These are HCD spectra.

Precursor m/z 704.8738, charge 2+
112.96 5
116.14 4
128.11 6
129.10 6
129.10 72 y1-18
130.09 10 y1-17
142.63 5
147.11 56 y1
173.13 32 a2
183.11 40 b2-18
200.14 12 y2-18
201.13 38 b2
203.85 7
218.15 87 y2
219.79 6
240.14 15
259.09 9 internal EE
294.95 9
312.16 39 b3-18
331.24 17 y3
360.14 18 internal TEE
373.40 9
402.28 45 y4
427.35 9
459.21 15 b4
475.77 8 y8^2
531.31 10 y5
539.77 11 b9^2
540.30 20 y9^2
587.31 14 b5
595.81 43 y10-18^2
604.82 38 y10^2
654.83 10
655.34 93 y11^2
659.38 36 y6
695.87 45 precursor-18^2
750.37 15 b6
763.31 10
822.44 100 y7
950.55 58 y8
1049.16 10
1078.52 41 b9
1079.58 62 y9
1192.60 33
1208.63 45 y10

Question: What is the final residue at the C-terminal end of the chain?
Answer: Lysine, i.e. K.

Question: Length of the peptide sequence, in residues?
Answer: Residues: 12.

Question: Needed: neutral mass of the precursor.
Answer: 1407.733 Da, the result of (m/z minus 1.00728) times 2.

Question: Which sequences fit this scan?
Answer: VTEEKYQEALAK (99%)

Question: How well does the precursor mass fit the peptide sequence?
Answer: Expected m/z 704.8696; deviation +6.0 ppm.

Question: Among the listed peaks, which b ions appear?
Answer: b2, b4, b5, b6 and b9.

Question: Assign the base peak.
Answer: For m/z 822.44, the assignment is y7: the last 7 residues (YQEALAK), charge 1+.

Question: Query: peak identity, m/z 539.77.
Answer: The ion at m/z 539.77 is b9^2, corresponding to the first 9 residues (VTEEKYQEA), charge 2+.